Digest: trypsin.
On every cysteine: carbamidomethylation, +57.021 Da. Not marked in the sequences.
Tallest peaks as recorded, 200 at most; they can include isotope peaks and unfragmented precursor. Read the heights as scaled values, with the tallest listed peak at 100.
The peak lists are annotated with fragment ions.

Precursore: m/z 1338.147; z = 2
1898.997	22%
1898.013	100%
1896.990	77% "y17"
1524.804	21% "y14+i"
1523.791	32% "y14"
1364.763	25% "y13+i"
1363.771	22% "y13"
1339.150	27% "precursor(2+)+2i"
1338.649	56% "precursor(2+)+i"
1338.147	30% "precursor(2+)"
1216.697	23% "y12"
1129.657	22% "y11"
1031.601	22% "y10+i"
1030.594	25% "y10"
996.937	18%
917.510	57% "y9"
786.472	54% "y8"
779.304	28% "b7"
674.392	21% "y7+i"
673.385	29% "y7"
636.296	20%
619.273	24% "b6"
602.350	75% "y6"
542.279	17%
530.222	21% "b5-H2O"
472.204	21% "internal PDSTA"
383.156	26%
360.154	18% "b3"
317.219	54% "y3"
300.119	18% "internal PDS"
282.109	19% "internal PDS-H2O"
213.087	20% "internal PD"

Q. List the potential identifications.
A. FPDSTACPYLCFSVLMLAGLDGIK
Estimated probability: 99%
Other contenders: n/a

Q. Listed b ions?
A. b3, b6 and b7.